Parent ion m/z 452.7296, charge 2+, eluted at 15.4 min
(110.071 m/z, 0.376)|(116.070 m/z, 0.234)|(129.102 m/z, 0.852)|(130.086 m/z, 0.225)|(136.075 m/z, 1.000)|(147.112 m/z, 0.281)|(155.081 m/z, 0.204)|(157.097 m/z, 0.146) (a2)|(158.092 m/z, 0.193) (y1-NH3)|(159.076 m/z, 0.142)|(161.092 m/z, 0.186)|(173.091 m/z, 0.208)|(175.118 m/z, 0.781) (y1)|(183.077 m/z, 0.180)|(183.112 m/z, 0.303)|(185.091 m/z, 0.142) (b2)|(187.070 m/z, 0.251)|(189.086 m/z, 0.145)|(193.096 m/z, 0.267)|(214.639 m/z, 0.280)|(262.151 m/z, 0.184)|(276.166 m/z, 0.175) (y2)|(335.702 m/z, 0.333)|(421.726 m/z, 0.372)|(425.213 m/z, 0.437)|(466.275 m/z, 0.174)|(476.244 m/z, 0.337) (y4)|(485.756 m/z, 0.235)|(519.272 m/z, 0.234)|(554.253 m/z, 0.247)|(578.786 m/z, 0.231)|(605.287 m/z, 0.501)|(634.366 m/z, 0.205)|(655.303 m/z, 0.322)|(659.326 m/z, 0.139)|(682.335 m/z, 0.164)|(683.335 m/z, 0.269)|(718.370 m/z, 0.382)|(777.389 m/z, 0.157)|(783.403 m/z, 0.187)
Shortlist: {"PSFPAETR": "40%", "EIWAETR": "20%"}

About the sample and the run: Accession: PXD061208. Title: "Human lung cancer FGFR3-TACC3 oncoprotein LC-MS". Derived from Homo sapiens. Proteins were digested with trypsin. Data were collected with HCD fragmentation on Orbitrap Exploris 480.